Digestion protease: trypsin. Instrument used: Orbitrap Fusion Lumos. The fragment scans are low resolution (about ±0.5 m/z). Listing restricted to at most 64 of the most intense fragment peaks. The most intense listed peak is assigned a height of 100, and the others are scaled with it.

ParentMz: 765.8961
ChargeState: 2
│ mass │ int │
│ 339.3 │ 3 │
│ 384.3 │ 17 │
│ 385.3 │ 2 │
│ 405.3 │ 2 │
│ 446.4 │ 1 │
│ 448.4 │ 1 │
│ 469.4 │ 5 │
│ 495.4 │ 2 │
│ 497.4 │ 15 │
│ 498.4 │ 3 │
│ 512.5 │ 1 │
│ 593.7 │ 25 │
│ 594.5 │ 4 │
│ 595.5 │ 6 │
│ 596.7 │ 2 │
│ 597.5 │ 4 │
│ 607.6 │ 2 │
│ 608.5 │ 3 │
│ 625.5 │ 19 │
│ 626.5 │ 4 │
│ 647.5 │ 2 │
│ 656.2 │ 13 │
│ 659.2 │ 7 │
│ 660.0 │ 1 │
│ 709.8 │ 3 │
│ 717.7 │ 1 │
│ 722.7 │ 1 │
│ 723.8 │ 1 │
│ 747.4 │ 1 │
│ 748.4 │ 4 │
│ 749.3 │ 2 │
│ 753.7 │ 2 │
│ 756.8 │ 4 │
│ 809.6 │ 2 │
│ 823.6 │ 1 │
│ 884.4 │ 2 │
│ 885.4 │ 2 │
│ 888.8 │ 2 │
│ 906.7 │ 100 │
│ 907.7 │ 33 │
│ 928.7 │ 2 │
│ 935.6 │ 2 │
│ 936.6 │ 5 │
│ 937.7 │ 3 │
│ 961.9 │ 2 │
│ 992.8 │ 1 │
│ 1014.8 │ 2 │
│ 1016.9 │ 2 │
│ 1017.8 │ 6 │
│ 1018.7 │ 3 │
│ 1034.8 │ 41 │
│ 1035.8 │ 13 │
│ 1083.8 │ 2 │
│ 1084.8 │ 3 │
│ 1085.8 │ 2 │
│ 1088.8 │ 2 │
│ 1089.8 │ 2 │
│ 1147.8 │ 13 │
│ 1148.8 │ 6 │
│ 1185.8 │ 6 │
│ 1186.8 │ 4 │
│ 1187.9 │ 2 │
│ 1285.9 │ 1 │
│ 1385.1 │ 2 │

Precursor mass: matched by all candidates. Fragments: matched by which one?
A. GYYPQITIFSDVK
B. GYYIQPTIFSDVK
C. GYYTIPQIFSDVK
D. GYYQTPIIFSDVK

B.

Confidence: almost certain
Explained peaks:
ion	m/z
b(3)	384.3
b(3) isotope	385.3
y(4)	448.4
a(4)	469.4
b(4)	497.4
b(4) isotope	498.4
y(5)	595.5
y(5) isotope	596.7
a(5)	597.5
b(5)-17	608.5
b(5)	625.5
b(5) isotope	626.5
y(11)^2	656.2
b(7)	823.6
y(8)	906.7
y(8) isotope	907.7
b(8)	936.6
b(8) isotope	937.7
y(9)-17	1017.8
y(9)-17 isotope	1018.7
y(9)	1034.8
y(9) isotope	1035.8
b(9)	1083.8
y(10)	1147.8
y(10) isotope	1148.8